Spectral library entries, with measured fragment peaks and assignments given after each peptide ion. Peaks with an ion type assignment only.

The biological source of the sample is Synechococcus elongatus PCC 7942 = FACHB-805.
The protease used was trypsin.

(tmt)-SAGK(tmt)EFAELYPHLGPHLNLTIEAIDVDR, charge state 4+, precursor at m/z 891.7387
(1662.885,224) [y15]
(1605.858,148) [y14]
(1554.859,166) [b10]
(1508.807,100) [y13]
(1391.798,97) [b9]
(1371.748,337) [y12]
(1258.665,484) [y11]
(1144.622,201) [y10]
(1031.536,354) [y9]
(1005.543,98) [y18^2+]
(980.042,113) [b14^2+]
(930.492,168) [y8]
(894.988,255) [b12^2+]
(845.138,118) [b19^3+]
(826.461,116) [b11^2+]
(817.404,196) [y7]
(807.442,257) [b18^3+]
(777.932,947) [b10^2+]
(769.431,99) [b17^3+]
(731.734,351) [b16^3+]
(696.401,999) [b9^2+]
(688.362,162) [y6]
(639.859,819) [b8^2+]
(596.994,116) [b12^3+]
(575.337,147) [b7^2+]
(539.820,112) [b6^2+]
(466.285,154) [b5^2+]
(405.225,117) [PHLG internal]
(389.214,511) [y3]
(292.140,112) [GPH internal]
(235.119,407) [PH internal]
(230.170,684) [cleaved tag]
(207.124,412) [PH-CO internal]
(175.119,747) [y1]
(136.076,354) [Y immonium]
(120.081,141) [F immonium]
(110.072,484) [H immonium]
ID confidence: 99%